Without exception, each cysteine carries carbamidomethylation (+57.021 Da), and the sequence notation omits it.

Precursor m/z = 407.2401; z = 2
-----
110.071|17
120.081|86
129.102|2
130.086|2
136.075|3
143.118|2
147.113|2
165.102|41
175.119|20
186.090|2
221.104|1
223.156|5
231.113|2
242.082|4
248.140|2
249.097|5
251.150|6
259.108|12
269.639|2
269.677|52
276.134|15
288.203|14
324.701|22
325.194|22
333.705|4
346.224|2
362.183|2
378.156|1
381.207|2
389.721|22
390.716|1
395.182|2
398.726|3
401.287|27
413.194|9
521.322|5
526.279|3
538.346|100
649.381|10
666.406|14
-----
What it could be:
1. FGAHLLR | 98%
Modified residues: none
Molecular formula: C38H60N12O8
Theoretical neutral mass: 812.4657 Da
Precursor error: -0.1 ppm
Intensity explained: 76%
Cleavages seen: 5 of 6
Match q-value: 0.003
Neutral mass: 812.466 Da
Termini: one end was not made by the enzyme
Order taken from the database: G2-A3
Labelled peaks:
-----
110.071|17 imm H
120.081|86 imm F
129.102|2 unassigned
130.086|2 unassigned
136.075|3 unassigned
143.118|2 unassigned
147.113|2 unassigned
165.102|41 unassigned
175.119|20 y1
186.090|2 unassigned
221.104|1 unassigned
223.156|5 internal HL-CO
231.113|2 unassigned
242.082|4 unassigned
248.140|2 a3
249.097|5 unassigned
251.150|6 internal HL
259.108|12 unassigned
269.639|2 unassigned
269.677|52 y4^2
276.134|15 b3
288.203|14 y2
324.701|22 unassigned
325.194|22 y6-NH3^2
333.705|4 y6^2
346.224|2 unassigned
362.183|2 unassigned
378.156|1 unassigned
381.207|2 unassigned
389.721|22 unassigned
390.716|1 unassigned
395.182|2 b4-H2O
398.726|3 precursor-NH3^2
401.287|27 y3
413.194|9 b4
521.322|5 y4-NH3
526.279|3 b5
538.346|100 y4
649.381|10 y6-NH3
666.406|14 y6
-----

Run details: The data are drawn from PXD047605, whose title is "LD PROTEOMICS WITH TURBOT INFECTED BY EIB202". Material from Scophthalmus maximus was analysed. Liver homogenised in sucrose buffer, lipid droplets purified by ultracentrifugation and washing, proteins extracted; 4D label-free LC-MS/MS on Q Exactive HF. Conditions of this sample: material: liver lipid droplets; time: 48 hours post-injection; treatment: PBS injection (control). The proteins underwent trypsin digestion. Data were collected with HCD fragmentation on Q Exactive HF.